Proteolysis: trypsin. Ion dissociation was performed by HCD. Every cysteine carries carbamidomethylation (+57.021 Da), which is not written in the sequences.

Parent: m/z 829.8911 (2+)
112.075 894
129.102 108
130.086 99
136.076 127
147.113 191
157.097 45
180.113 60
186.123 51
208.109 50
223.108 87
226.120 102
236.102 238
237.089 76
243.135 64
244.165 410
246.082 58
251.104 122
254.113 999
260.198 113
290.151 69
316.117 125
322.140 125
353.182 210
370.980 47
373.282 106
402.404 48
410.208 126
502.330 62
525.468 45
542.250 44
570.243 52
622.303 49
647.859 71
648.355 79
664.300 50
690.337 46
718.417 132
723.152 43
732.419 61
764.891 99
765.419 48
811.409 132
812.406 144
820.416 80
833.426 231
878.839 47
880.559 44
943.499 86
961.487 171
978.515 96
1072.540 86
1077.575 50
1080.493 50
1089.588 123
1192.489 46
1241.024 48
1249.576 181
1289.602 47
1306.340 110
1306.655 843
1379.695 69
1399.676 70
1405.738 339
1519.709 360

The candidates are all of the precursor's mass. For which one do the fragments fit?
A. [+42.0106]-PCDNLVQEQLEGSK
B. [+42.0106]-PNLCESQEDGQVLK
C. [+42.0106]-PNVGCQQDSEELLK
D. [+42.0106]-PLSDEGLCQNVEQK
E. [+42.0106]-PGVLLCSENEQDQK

C
Tally of matched b and y ions: 2 for A, 4 for B, 12 for C, 2 for D and 2 for E.

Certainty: 99%
Labelled peaks: {"b2": 254.113, "a1": 112.075, "y13": 1519.709, "b2-H2O": 236.102, "y7": 833.426, "b3": 353.182, "y1": 147.113, "y10": 1249.576, "y8": 961.487, "b4": 410.208, "y2": 260.198, "y1-H2O": 129.102, "y3": 373.282, "a2": 226.120, "y1-NH3": 130.086, "b2-NH3": 237.089, "internal-EL": 243.135, "y4": 502.330, "b5": 570.243, "internal-VG": 157.097}